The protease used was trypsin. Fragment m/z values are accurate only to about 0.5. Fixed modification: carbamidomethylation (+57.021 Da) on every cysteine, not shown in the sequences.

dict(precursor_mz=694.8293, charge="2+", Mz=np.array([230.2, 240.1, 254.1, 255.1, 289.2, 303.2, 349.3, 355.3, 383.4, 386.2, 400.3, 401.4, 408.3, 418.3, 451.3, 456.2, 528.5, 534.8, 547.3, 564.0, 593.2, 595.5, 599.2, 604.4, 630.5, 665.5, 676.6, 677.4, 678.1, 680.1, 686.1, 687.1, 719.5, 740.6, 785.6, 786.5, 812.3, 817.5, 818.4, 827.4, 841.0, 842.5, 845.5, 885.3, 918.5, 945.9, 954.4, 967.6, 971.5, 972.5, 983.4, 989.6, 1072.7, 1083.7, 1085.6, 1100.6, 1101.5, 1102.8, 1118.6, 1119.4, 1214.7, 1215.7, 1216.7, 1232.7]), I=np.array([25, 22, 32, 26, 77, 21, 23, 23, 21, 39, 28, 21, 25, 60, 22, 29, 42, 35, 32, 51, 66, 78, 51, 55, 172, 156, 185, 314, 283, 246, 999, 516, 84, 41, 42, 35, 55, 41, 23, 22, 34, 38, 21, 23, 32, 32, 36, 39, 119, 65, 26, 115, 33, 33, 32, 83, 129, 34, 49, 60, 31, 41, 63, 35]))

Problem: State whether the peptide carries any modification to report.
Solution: No, there is none to report.

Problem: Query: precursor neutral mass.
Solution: (m/z − 1.00728) × 2 = 1387.644 Da.

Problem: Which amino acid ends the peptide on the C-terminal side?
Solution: It is arginine (R).

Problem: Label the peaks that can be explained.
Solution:
686.1 precursor-H2O 2+
1101.5 y10-NH3
971.5 b9
989.6 y9
1100.6 b10
289.2 y2
418.3 y3
604.4 y5
1118.6 y10
785.6 b7
817.5 y7
842.5 b8
1083.7 b10-NH3
918.5 y8
547.3 y4
1214.7 b11
818.4 y7 isotope
383.4 b3-NH3

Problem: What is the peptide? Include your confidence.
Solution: NREATVNGEENR (confidence 99%)

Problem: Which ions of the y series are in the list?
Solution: y2, y3, y4, y5, y7, y8, y9 and y10.